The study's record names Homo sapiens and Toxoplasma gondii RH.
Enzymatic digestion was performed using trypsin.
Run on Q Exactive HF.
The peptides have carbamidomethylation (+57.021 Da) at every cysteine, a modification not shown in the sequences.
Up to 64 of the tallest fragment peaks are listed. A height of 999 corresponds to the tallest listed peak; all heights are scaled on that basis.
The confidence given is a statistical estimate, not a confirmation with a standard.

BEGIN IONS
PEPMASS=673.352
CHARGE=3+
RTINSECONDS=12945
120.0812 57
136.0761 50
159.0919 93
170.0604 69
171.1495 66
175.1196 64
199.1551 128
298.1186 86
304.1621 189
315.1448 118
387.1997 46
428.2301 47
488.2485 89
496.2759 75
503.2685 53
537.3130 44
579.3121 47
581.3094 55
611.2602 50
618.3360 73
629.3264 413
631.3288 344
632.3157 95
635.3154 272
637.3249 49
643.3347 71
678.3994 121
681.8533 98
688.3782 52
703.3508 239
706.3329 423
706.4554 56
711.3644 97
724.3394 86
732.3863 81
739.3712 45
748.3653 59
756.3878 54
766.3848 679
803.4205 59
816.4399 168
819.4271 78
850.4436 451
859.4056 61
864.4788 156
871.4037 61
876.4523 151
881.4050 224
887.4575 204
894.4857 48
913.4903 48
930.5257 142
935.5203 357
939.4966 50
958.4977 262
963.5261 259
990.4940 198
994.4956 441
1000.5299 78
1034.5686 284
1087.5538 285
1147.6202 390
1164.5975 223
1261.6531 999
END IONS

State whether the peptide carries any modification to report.
No reportable modification.

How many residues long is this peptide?
Its length is 17 residues.

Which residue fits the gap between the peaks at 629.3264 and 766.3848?
A difference of 137.0584 is observed; it matches histidine (H), residue mass 137.0589.

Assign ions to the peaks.
159.0919 (Imm-W); 175.1196 (y1); 298.1186 (b2-17); 304.1621 (y2); 315.1448 (b2); 428.2301 (b3); 496.2759 (internal PGILD); 629.3264 (y5); 631.3288 (y11(2+)); 681.8533 (y12(2+)); 739.3712 (y13(2+)); 748.3653 (y6-18); 766.3848 (y6); 881.4050 (y7); 994.4956 (y8); 1164.5975 (y10); 1261.6531 (y11)

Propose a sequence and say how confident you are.
1. WQIIDTPGILDHPLDER - 0.99
Likely also present: VVLDKLDFPNGLAFTPDR [z=3] - 387.1997 (y3); 488.2485 (y4); 635.3154 (y5); 876.4523 (y8); 930.5257 (b8); 990.4940 (y9); 1087.5538 (y10)